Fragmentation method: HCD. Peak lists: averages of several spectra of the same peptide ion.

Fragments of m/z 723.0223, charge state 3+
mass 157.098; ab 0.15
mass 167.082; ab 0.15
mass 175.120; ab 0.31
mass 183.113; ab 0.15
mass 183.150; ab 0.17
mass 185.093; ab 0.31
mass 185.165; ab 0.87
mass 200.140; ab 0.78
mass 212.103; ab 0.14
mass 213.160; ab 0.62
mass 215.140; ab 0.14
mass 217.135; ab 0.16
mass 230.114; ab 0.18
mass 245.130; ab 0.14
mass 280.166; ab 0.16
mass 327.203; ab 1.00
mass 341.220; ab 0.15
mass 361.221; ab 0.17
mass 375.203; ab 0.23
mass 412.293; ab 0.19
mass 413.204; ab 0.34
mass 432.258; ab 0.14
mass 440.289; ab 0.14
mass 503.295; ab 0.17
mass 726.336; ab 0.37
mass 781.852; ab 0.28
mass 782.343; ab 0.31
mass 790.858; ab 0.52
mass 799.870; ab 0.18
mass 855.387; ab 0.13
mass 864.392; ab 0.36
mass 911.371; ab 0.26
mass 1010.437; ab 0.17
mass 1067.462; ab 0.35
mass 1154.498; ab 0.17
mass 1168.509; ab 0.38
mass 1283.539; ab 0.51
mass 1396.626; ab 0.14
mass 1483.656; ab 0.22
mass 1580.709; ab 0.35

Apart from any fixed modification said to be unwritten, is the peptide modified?
Yes, record glutathionylation on C13.

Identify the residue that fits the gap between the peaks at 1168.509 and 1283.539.
Measured gap 115.030 versus residue mass 115.027: a match to aspartate (D).

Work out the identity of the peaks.
175.120 y1 | 361.221 y3 | 432.258 y4 | 503.295 y5 | 911.371 y6 | 1010.437 y7 | 1067.462 y8 | 1168.509 y9 | 1283.539 y10 | 1396.626 y11 | 1483.656 y12 | 1580.709 y13 | 790.858 y13(2+) | 864.392 y14(2+) | 213.160 b2 | 327.203 b3 | 440.289 b4 | 781.852 y13-H2O(2+) | 782.343 y13-NH3(2+) | 855.387 y14-H2O(2+) | 185.165 a2 | 412.293 a4 | 157.098 GV internal | 167.082 PS-H2O internal | 185.093 PS internal | 212.103 AAS-H2O internal | 217.135 FP-CO internal | 230.114 AAS internal | 245.130 FP internal | 341.220 LNI internal | 375.203 NIF internal | 413.204 PSID internal

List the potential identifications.
VLNIFPSIDTGVC[+305.0682]AASVR
Chance of being right: 0.99
Next best: n/a